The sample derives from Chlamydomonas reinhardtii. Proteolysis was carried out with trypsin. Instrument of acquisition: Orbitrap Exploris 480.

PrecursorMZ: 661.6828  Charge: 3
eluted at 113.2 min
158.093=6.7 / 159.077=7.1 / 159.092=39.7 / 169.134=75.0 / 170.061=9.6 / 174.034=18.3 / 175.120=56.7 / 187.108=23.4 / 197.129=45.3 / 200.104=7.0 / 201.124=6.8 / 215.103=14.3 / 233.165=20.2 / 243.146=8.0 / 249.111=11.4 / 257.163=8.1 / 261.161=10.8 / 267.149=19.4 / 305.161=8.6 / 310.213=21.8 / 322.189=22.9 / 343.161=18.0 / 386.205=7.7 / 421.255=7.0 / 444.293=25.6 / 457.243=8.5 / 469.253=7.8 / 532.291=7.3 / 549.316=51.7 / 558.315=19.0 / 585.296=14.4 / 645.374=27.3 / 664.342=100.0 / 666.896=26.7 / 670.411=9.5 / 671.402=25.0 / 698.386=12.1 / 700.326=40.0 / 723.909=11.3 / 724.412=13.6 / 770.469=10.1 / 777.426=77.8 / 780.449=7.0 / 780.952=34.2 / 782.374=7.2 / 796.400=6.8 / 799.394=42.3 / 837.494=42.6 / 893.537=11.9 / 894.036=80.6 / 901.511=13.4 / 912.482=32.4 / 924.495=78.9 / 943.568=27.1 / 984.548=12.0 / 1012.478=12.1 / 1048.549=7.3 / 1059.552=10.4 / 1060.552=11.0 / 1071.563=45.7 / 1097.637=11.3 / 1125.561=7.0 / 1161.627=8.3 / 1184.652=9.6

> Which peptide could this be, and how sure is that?
DVNKQDVLFFIDNIFR
Conf.: 99%

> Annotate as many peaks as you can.
y1-NH3 at 158.093, y1 at 175.120, a2 at 187.108, b2 at 215.103, int LF-CO at 233.165, int NK at 243.146, int KQ at 257.163, int LF at 261.161, y2-NH3 at 305.161, y2 at 322.189, int QDV at 343.161, b4 at 457.243, y4-NH3 at 532.291, y4 at 549.316, b5 at 585.296, y5 at 664.342, b6 at 700.326, y6 at 777.426, b7-NH3 at 782.374, b7 at 799.394, b8 at 912.482, y7 at 924.495, b9 at 1059.552, b9 isotope at 1060.552, y8 at 1071.563, y9 at 1184.652

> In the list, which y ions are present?
y1, y2, y4, y5, y6, y7, y8 and y9.